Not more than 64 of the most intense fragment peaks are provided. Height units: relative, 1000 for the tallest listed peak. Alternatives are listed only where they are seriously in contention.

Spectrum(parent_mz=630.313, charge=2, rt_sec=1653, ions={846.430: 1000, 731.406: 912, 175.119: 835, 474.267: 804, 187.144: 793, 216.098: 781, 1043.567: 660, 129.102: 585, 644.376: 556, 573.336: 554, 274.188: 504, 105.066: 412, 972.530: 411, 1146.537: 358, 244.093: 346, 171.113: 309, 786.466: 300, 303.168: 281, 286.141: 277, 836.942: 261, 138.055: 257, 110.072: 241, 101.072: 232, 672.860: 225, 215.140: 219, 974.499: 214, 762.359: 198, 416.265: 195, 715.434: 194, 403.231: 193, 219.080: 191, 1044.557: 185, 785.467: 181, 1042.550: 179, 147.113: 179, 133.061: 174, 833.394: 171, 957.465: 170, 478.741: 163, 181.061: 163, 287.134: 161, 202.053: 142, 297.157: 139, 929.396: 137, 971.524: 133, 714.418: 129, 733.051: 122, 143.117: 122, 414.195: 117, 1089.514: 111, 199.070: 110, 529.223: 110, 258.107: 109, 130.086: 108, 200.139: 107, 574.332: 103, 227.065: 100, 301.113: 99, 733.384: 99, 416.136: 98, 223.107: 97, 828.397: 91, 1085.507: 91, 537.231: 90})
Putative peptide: LGDQDSAVAEVR [99%]
Mods: none; Calculated monoisotopic mass: 1258.6153 Da; Intensity explained: 46%; Bond coverage: 11 of 11; Source protein: N-acetymuramyl-L-alanine amidase (amiB, Q0RAP4); Residues: 3-14; Taxon: Frankia alni
Ions assigned: Imm-Q at 101.072, a2 at 143.117, b2 at 171.113, y1 at 175.119, internal DQ at 244.093, y2 at 274.188, b3 at 286.141, internal GDQ at 301.113, y3 at 403.231, b4 at 414.195, y4 at 474.267, y9-H2O^2+ at 478.741, b5 at 529.223, y5 at 573.336, y6 at 644.376, y7 at 731.406, y8 at 846.430, y9-NH3 at 957.465, y9 at 974.499, b11 at 1085.507, y10 at 1089.514, y11 at 1146.537
Another precursor seems to contribute: SQAGEAAQVLQR (2+, m/z 629.33): b2 at 216.098, b3 at 287.134, y3 at 416.265, y7 at 785.467, y9 at 971.524

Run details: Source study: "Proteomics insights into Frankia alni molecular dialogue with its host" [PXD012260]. Source species: Frankia alni ACN14a. Peptides were generated by digestion with trypsin. The peptides were measured on Q Exactive.